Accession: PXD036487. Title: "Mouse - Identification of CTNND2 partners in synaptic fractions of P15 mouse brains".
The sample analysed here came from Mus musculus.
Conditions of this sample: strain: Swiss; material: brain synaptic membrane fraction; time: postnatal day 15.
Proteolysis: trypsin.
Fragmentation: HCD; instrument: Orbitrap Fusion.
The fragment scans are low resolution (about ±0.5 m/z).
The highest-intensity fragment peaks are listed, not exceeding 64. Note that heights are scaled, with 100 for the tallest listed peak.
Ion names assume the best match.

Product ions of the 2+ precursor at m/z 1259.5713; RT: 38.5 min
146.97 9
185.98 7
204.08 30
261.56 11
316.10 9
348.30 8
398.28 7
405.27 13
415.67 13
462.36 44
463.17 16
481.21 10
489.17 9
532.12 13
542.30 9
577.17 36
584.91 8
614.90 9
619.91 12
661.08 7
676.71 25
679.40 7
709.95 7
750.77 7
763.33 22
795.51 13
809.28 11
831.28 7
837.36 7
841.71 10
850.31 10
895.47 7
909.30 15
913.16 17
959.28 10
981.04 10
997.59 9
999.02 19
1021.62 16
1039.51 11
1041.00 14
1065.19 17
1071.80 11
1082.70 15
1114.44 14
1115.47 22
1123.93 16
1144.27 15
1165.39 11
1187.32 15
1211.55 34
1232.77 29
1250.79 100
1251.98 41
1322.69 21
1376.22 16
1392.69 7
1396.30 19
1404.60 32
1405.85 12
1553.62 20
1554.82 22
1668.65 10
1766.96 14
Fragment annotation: 146.97 y1; 316.10 b3; 348.30 y3; 405.27 y4; 462.36 y5; 463.17 y5 isotope; 542.30 b5-17; 577.17 y6; 763.33 y8; 850.31 y9; 1114.44 y11; 1211.55 y12-18; 1232.77 b11; 1250.79 p-18^2+; 1404.60 b13; 1668.65 b15
Candidate sequences:
1) TLTENYAARPDGDYTSSVN(deam)GGNSK (prob. 95%)
Molecular formula: C104H160N30O43
Bonds covered: 10 of 23
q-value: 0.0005
From protein: Zinc finger C2HC domain-containing protein 1A (Zc2hc1a, Q8BJH1)
Organism: Mus musculus
Observed mass: 2517.128 Da
Residues whose order the peaks leave open: T1-T3, E4-D11, G12-D13, Y14-T15, S17-V18, N22-S23